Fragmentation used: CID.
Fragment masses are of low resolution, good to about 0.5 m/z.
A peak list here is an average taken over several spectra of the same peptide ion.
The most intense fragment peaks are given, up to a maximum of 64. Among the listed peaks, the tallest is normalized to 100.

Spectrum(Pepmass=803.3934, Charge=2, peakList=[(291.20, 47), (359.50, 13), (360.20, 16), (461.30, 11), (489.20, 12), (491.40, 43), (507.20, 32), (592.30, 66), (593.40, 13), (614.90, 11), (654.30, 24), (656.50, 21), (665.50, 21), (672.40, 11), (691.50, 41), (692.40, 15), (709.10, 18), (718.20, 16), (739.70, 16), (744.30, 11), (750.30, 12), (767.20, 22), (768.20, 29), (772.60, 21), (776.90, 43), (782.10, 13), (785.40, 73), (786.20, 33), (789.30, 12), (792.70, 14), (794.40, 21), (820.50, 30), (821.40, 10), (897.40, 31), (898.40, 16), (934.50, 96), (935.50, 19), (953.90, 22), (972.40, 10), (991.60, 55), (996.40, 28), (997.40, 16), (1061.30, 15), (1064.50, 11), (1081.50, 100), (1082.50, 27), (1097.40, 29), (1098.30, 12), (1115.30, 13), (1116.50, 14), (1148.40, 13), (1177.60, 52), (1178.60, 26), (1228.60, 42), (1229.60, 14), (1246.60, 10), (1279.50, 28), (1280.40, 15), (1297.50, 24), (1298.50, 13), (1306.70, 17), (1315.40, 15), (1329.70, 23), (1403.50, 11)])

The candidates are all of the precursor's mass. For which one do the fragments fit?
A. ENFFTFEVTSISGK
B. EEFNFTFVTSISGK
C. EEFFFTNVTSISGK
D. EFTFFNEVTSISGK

Candidate D: EFTFFNEVTSISGK.

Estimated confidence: 0.99
Ions assigned: 291.20 (y3+) | 360.20 (b3-H2O+) | 491.40 (y5+) | 507.20 (b4-H2O+) | 592.30 (y6+) | 593.40 (y6+ iso1) | 614.90 (y11++) | 654.30 (b5-H2O+) | 665.50 (y12++) | 672.40 (b5+) | 691.50 (y7+) | 692.40 (y7+ iso1) | 794.40 (prec-H2O++) | 820.50 (y8+) | 821.40 (y8+ iso1) | 897.40 (b7-H2O+) | 934.50 (y9+) | 935.50 (y9+ iso1) | 996.40 (b8-H2O+) | 997.40 (b8-H2O+ iso1) | 1064.50 (y10-NH3+) | 1081.50 (y10+) | 1082.50 (y10+ iso1) | 1228.60 (y11+) | 1229.60 (y11+ iso1) | 1329.70 (y12+)